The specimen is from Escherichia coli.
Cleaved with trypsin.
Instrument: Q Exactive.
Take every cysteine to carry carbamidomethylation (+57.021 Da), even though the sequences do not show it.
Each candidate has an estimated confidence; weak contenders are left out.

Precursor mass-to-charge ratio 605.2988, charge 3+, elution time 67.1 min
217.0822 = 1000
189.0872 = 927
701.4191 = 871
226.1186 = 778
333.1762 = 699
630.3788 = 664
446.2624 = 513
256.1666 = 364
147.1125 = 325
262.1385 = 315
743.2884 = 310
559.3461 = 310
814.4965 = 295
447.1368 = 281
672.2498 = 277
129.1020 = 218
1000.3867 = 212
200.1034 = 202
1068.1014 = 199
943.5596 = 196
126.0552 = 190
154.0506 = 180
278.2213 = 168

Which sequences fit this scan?
#1 SEDDPQAQELAALIADK (99%)

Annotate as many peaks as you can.
217.0822 [b2], 189.0872 [a2], 701.4191 [y7], 226.1186 [internal PQ], 333.1762 [y3], 630.3788 [y6], 446.2624 [y4], 256.1666 [internal LAA], 147.1125 [y1], 262.1385 [y2], 743.2884 [b7], 559.3461 [y5], 814.4965 [y8], 447.1368 [b4], 672.2498 [b6], 129.1020 [y1-H2O], 1000.3867 [b9], 200.1034 [internal QA], 943.5596 [y9]